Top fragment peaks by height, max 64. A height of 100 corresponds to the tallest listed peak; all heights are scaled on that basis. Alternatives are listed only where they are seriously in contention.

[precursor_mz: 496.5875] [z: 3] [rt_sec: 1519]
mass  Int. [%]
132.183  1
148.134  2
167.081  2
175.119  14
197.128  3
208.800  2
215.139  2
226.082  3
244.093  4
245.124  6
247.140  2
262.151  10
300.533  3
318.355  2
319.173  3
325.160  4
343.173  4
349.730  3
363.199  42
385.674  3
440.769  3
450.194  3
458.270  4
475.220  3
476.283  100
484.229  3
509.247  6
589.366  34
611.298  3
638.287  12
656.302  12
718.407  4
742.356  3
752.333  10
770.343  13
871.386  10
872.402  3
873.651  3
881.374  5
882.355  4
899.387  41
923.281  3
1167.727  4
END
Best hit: EGRPSENEILTSR (secure)
PTMs: none; Molecular formula: C60H102N20O24; Error: +2.1 ppm; Bond coverage: 8 of 12; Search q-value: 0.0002; Observed mass: 1486.741 Da; Residues whose order the peaks leave open: E1-R3, P4-E6
Annotated peaks:
175.119	y1
262.151	y2
363.199	y3
476.283	y4
589.366	y5
718.407	y6
343.173	b3
656.302	b6
770.343	b7
385.674	b7 2+
899.387	b8
450.194	b8 2+
245.124	y2-NH3
458.270	y4-H2O
325.160	b3-H2O
509.247	b5-H2O
638.287	b6-H2O
752.333	b7-H2O
881.374	b8-H2O
882.355	b8-NH3
871.386	a8
197.128	int LT-H2O
215.139	int LT
226.082	int EN-H2O
244.093	int EN

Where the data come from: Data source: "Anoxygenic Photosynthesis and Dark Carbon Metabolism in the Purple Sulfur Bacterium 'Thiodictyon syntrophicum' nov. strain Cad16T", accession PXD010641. The material is from Candidatus Thiodictyon syntrophicum str. Cad16. Recorded for this sample: strain: Cad16T; genome: GCA_002813775.1; material: cells from in situ dialysis bag culture; medium: autotrophic Pfennig's medium II; setting: Lake Cadagno chemocline, in situ. The peptides result from digestion with trypsin. Spectra from Q Exactive, fragmentation method HCD.